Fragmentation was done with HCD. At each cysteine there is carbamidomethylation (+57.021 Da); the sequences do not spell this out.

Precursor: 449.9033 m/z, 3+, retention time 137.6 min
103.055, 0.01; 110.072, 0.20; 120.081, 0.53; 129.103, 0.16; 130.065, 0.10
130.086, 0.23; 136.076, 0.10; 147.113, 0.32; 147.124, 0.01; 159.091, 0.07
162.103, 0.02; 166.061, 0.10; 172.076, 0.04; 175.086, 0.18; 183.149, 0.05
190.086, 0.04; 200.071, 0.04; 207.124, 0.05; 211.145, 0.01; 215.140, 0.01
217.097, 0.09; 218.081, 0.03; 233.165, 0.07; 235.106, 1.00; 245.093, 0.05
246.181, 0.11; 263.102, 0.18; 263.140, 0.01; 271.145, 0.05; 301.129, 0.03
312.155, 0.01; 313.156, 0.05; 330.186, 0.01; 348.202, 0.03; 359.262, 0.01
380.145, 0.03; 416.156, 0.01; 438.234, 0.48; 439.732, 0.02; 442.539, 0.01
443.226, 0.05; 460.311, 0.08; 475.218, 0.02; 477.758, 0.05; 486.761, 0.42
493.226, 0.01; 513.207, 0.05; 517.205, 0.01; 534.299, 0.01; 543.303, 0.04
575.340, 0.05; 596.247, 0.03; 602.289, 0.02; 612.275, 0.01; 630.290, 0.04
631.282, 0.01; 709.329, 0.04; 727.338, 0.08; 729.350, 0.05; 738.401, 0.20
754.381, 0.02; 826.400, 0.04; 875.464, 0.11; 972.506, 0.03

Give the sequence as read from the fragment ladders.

The precursor ion at m/z 449.9033 carries charge 3+, so its neutral mass is 1346.688 Da.

y fragments, read from the C-terminus, starting with one water and one proton (19.018):
y1 147.113: +128.095 = K
y2 246.181: +99.068 = V
y3 359.262: +113.081 = L/I
y4 460.311: +101.049 = T
y5 575.340: +115.029 = D
y6 738.401: +163.061 = Y
y7 875.464: +137.063 = H
y8 972.506: +97.042 = P
Difference between MH+ and the last y ion: 375.19 = residues left unassigned

So far the sequence reads [gap 375.19]PHYDTLVK, with masses in place of the unread parts. Each L may be isoleucine.

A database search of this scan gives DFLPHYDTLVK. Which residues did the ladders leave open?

375.19: DFL, 375.179 by calculation
Whole peptide: calculated 1346.687 Da, measured 1346.688.

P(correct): 99%
Annotation: 110.07 is imm(H) | 120.08 is imm(F) | 129.10 is y1-H2O+ | 130.09 is y1-NH3+ | 136.08 is imm(Y) | 147.11 is y1+ | 183.15 is int LP-CO | 211.15 is int LP | 215.14 is int TL | 235.11 is a2+ | 245.09 is b2-H2O+ | 246.18 is y2+ | 263.10 is b2+ | 301.13 is int HY | 348.20 is int LPH | 359.26 is y3+ | 380.15 is int YDT | 416.16 is int HYD | 438.23 is y7++ | 460.31 is y4+ | 477.76 is y8-H2O++ | 486.76 is y8++ | 493.23 is int YDTL | 513.21 is int PHYD | 517.21 is int HYDT | 534.30 is y9-H2O++ | 543.30 is y9++ | 575.34 is y5+ | 727.34 is int PHYDTL | 738.40 is y6+ | 875.46 is y7+ | 972.51 is y8+